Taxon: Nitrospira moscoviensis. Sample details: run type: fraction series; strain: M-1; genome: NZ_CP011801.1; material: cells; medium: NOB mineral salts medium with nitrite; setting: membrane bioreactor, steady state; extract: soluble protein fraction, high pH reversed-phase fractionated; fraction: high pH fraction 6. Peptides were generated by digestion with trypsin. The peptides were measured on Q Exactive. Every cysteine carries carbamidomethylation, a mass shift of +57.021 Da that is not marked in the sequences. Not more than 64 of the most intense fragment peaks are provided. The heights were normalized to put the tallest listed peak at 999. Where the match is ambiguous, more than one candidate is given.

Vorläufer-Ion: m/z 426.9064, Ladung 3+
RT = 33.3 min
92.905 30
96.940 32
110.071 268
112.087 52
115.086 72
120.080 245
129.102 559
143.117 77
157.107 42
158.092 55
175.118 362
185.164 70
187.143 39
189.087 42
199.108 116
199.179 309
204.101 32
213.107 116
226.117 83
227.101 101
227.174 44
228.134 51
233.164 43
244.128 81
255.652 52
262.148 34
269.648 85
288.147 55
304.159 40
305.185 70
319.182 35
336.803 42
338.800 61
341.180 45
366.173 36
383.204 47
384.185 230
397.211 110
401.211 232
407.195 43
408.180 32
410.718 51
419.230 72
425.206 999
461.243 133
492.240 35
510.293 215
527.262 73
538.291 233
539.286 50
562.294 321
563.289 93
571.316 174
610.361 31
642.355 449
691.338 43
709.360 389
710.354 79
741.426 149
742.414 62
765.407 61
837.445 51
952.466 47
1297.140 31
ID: RMHIVAGLPER
Posterior probability: 0.99
Modifications: none; Calculated monoisotopic mass: 1277.7027 Da; From protein: Putative N-carbamoyl-D-amino acid hydrolase (NITMOv2_3595, A0A0K2GHA1); Location: 76-86; Organism: Nitrospira moscoviensis; Order not shown by the fragments: R1-M2
Ion assignments:
imm(H) 110.07
imm(R-NH3) 112.09
y1-H2O+ 157.11
y1-NH3+ 158.09
y1+ 175.12
int PE-CO 199.11
b3-H2O++ 204.10
b3++ 213.11
int PE 227.10
int VAG 228.13
b4++ 269.65
b2+ 288.15
y2+ 304.16
b5++ 319.18
y3-H2O+ 383.20
y3-NH3+ 384.19
a3+ 397.21
y3+ 401.21
b3-H2O+ 407.20
b3-NH3+ 408.18
b3+ 425.21
a4+ 510.29
b4+ 538.29
y5+ 571.32
y6+ 642.36
y7+ 741.43
b7+ 765.41